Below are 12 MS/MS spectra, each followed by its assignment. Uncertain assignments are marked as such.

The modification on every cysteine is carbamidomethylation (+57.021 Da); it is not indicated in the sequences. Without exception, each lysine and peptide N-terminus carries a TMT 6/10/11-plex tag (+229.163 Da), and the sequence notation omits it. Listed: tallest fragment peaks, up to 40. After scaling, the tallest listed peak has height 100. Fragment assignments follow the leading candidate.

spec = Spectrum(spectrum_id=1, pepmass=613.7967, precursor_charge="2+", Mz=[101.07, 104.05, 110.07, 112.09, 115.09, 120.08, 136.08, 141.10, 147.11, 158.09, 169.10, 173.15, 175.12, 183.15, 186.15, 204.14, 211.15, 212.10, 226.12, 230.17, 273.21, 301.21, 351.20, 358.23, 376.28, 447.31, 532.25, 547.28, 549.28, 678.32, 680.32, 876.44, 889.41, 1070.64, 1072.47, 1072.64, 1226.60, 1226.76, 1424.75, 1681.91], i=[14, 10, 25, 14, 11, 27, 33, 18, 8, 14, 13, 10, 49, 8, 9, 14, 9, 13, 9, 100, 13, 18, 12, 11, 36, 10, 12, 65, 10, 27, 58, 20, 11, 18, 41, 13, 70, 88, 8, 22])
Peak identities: 175.12 y1 +R | 549.28 y4 +PNY | 680.32 y5 +M | 301.21 b1 +A | 547.28 b3 +MD | 678.32 b4 +M | 889.41 b6 +PN | 158.09 y1-NH3 | 532.25 y4-NH3 | 273.21 a1 | 1226.60 p | 104.05 Imm-M | 112.09 Imm-R-NH3 | 136.08 Imm-Y | 230.17 tag ion
Potential peptides:
* AMDMPNYR | good, 85%
* other | speculative, 15%
Monoisotopic mass: 1225.5787 Da
Precursor error: +0.2 ppm
Matched intensity: 52%

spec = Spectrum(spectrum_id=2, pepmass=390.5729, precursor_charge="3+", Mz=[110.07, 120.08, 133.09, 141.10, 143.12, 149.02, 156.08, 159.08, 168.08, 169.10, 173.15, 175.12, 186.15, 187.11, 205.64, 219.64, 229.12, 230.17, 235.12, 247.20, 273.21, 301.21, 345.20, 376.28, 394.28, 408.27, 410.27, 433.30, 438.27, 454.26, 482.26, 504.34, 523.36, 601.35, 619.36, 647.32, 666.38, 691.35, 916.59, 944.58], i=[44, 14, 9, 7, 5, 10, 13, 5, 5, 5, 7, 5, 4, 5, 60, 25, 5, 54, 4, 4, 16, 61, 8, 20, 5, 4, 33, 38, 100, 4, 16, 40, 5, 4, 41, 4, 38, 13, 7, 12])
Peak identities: 376.28 y1 +K | 433.30 y2 +G | 504.34 y3 +A | 301.21 b1 +A | 438.27 b2 +H | 219.64 b2++ | 666.38 b4 +VE | 273.21 a1 | 410.27 a2 | 229.12 int VE | 110.07 Imm-H | 230.17 tag ion
Potential peptides:
* AHVEAGK | fair, 65%
* other | speculative, 35%

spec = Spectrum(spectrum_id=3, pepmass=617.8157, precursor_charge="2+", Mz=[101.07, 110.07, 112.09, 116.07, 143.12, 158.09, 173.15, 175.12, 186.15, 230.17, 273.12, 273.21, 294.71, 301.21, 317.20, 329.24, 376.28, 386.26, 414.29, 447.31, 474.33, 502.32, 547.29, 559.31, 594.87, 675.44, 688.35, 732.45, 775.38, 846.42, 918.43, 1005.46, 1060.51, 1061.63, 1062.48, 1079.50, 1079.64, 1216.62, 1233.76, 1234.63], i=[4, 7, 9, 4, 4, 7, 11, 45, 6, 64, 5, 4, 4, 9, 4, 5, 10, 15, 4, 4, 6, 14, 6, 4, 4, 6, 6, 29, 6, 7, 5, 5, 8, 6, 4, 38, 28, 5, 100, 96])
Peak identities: 175.12 y1 +R | 547.29 y5 | 918.43 y10 | 317.20 b1 +S | 559.31 b5 | 688.35 b6 +E | 775.38 b7 +S | 846.42 b8 +A | 1060.51 b10 +VD | 158.09 y1-NH3 | 273.12 y2-NH3 | 1234.63 p | 112.09 Imm-R-NH3 | 230.17 tag ion
Potential peptides:
* SGGGAESAVDR | good, 90%
Monoisotopic mass: 1233.6152 Da
Precursor error: +1.3 ppm
Matched intensity: 45%

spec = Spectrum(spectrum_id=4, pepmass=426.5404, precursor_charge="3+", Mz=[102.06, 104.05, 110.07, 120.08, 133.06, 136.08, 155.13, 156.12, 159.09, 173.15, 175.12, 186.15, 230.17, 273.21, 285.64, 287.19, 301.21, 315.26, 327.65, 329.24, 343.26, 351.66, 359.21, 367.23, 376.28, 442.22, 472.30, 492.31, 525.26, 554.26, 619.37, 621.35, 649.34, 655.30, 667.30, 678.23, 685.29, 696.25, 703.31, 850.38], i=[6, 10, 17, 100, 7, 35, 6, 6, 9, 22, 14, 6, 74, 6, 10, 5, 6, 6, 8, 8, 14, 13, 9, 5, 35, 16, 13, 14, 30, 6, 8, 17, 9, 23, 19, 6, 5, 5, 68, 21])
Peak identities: none made
Potential peptides: not identified

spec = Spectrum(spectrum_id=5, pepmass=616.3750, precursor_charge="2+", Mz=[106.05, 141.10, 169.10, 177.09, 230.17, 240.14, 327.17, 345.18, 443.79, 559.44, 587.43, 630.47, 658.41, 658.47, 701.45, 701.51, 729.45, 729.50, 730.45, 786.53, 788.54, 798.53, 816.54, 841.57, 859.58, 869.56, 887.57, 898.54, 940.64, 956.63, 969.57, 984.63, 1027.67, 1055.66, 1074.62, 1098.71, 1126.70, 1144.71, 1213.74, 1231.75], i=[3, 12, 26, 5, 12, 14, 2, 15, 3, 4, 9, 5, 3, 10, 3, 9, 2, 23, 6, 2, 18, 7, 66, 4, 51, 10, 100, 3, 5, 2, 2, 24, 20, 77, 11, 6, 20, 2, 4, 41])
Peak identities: 106.05 y1 +S | 177.09 y2 +A | 345.18 y4 +PA | 587.43 b1 +K | 658.47 b2 +A | 729.50 b3 +A | 816.54 b4 +S | 887.57 b5 +A | 984.63 b6 +P | 1055.66 b7 +A | 1126.70 b8 +A | 327.17 y4-H2O | 798.53 b4-H2O | 869.56 b5-H2O | 559.44 a1 | 630.47 a2 | 701.51 a3 | 788.54 a4 | 859.58 a5 | 956.63 a6 | 1027.67 a7 | 1098.71 a8 | 1231.75 p | 141.10 int AP-CO | 169.10 int AP | 240.14 int APA | 230.17 tag ion
Potential peptides:
* KAASAPAAS | firm, 99%
Monoisotopic mass: 1230.7338 Da
Precursor error: +1.4 ppm
Matched intensity: 92%

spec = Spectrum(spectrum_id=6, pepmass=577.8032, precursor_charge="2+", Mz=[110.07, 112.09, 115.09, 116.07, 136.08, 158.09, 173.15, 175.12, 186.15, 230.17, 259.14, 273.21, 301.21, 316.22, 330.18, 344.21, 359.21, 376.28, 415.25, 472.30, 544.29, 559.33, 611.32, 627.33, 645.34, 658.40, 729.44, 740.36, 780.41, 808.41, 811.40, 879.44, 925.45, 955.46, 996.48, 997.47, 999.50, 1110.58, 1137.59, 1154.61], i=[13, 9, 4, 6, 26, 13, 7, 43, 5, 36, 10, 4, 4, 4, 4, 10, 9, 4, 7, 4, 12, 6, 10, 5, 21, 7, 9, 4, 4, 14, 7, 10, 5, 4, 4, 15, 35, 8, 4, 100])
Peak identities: 175.12 y1 +R | 611.32 y5 | 740.36 y6 +E | 811.40 y7 +A | 344.21 b1 +N | 415.25 b2 +A | 544.29 b3 +E | 645.34 b4 +T | 808.41 b5 +Y | 879.44 b6 +A | 158.09 y1-NH3 | 259.14 y2-NH3 | 330.18 y3-NH3 | 627.33 b4-H2O | 316.22 a1 | 780.41 a5 | 112.09 Imm-R-NH3 | 136.08 Imm-Y | 230.17 tag ion
Potential peptides:
* NAETYATR | firm, 98%
Monoisotopic mass: 1153.5930 Da
Precursor error: -1.0 ppm
Matched intensity: 49%

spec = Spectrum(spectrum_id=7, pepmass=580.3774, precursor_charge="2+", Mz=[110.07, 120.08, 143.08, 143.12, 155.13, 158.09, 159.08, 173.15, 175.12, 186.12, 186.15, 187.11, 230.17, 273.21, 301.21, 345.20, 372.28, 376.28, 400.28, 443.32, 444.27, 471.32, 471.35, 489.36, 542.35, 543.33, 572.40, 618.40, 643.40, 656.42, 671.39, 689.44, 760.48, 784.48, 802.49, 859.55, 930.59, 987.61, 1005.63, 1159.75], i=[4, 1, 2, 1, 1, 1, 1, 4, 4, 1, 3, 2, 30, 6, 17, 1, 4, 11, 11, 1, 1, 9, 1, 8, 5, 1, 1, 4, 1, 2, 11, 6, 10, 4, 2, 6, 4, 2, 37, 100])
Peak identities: 376.28 y1 +K | 489.36 y2 +L | 618.40 y3 +E | 689.44 y4 +A | 760.48 y5 +A | 859.55 y6 +V | 301.21 b1 +A | 400.28 b2 +V | 471.32 b3 +A | 542.35 b4 +A | 671.39 b5 +E | 784.48 b6 +L | 471.35 y2-H2O | 273.21 a1 | 372.28 a2 | 443.32 a3 | 643.40 a5 | 1159.75 p | 230.17 tag ion
Potential peptides:
* AVAAELK | good, 95%
Monoisotopic mass: 1158.7378 Da
Precursor error: +2.1 ppm
Matched intensity: 76%

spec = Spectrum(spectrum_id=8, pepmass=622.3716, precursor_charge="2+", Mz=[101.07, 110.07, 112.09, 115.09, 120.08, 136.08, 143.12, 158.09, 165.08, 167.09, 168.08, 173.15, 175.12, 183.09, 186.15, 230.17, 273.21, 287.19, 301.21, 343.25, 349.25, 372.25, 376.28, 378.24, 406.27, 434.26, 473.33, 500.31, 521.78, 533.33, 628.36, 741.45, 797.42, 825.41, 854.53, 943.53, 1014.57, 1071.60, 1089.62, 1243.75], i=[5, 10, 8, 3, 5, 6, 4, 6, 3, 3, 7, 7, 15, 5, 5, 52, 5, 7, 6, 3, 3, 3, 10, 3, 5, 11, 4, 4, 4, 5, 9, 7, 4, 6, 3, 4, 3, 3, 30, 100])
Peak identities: 175.12 y1 +R | 943.53 y8 | 301.21 b1 +A | 372.25 b2 +A | 500.31 b3 +Q | 628.36 b4 +Q | 741.45 b5 +L | 854.53 b6 +L | 158.09 y1-NH3 | 273.21 a1 | 101.07 Imm-Q | 112.09 Imm-R-NH3 | 230.17 tag ion
Potential peptides:
* AAQQLLQSR | good, 90%
Monoisotopic mass: 1242.7247 Da
Precursor error: +3.2 ppm
Matched intensity: 33%

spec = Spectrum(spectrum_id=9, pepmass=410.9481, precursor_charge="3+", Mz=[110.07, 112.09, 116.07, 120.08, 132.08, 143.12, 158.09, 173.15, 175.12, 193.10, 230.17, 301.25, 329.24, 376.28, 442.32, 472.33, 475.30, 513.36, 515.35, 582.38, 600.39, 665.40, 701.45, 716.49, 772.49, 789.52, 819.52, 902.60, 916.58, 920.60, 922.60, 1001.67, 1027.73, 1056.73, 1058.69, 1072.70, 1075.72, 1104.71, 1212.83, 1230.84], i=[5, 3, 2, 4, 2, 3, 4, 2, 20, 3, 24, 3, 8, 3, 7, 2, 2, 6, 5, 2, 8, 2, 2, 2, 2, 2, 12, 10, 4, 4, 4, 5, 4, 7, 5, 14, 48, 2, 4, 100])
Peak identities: 175.12 y1 +R | 789.52 y5 | 902.60 y6 +L | 329.24 b1 +V | 442.32 b2 +L | 513.36 b3 +A | 600.39 b4 +S | 1056.73 b6 +VK | 158.09 y1-NH3 | 515.35 y2-NH3 | 701.45 y4-NH3 | 772.49 y5-NH3 | 582.38 b4-H2O | 301.25 a1 | 1230.84 p | 112.09 Imm-R-NH3 | 230.17 tag ion
Potential peptides:
* VLASVKR | good, 85%
* other | speculative, 15%
Monoisotopic mass: 1229.8225 Da
Precursor error: -0.1 ppm
Matched intensity: 61%

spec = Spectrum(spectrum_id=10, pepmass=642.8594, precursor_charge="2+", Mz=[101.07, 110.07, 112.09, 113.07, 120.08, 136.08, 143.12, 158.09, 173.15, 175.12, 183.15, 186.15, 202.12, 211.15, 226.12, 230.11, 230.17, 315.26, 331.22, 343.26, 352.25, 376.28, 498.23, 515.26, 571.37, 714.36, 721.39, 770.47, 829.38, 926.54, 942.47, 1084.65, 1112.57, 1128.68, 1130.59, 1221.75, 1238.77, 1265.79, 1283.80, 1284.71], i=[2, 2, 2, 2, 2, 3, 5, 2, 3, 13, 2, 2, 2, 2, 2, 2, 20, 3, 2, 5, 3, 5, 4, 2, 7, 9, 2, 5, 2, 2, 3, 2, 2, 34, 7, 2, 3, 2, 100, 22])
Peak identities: 175.12 y1 +R | 515.26 y4 +PQD | 714.36 y6 +AQ | 829.38 y7 +D | 942.47 y8 +L | 343.26 b1 +L | 571.37 b3 +LD | 770.47 b5 +AQ | 158.09 y1-NH3 | 498.23 y4-NH3 | 315.26 a1 | 1284.71 p | 101.07 Imm-Q | 112.09 Imm-R-NH3 | 230.17 tag ion
Potential peptides:
* LLDAQPQDR | good, 85%
* other | speculative, 15%
Monoisotopic mass: 1283.7037 Da
Precursor error: +0.5 ppm
Matched intensity: 34%

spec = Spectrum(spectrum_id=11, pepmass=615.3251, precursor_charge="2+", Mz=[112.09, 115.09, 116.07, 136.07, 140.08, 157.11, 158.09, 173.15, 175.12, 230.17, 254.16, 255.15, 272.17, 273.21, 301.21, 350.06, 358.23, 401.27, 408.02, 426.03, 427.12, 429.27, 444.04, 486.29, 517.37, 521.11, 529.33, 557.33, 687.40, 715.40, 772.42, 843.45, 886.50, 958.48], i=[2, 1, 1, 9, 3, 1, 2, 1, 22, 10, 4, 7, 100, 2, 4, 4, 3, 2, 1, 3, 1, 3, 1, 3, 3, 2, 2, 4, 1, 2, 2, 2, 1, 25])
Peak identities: 175.12 y1 +R | 272.17 y2 +P | 301.21 b1 +A | 358.23 b2 +G | 429.27 b3 +A | 486.29 b4 +G | 557.33 b5 +A | 715.40 b7 +GT | 772.42 b8 +G | 843.45 b9 +A | 958.48 b10 +D | 157.11 y1-H2O | 158.09 y1-NH3 | 254.16 y2-H2O | 255.15 y2-NH3 | 273.21 a1 | 401.27 a3 | 529.33 a5 | 687.40 a7 | 112.09 Imm-R-NH3 | 230.17 tag ion
Potential peptides:
* AGAGAGTGADPR | firm, 99%
Monoisotopic mass: 1228.6363 Da
Precursor error: -0.5 ppm
Matched intensity: 87%

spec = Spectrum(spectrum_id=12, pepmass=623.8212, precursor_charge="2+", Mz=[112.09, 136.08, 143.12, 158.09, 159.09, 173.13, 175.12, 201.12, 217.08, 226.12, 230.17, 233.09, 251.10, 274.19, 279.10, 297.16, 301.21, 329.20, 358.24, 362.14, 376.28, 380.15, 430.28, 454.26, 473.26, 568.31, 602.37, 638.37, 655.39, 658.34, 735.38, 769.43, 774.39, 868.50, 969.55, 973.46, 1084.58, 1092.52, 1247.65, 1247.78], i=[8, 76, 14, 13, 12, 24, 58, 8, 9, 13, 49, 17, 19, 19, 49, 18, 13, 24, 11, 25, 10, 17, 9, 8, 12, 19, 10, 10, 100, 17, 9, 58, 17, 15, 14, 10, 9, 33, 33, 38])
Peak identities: 175.12 y1 +R | 274.19 y2 +V | 774.39 y6 | 301.21 b1 +A | 358.24 b2 +G | 473.26 b3 +D | 658.34 b5 +GQ | 973.46 b7 +WE | 158.09 y1-NH3 | 112.09 Imm-R-NH3 | 159.09 Imm-W | 230.17 tag ion
Potential peptides:
* AGDGQWEVR | good, 90%
Monoisotopic mass: 1245.6305 Da
Precursor error: -2.1 ppm
Matched intensity: 26%

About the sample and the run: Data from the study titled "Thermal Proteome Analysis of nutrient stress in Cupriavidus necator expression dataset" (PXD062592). The sample originates from Cupriavidus necator H16. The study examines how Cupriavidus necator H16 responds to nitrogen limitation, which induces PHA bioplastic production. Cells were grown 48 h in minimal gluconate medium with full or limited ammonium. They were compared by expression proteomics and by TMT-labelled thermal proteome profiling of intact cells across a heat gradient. Digestion was done with trypsin. Measurements were performed with Q Exactive as the instrument. Where isotope peaks gave a fragment's charge, it was converted to its singly charged m/z.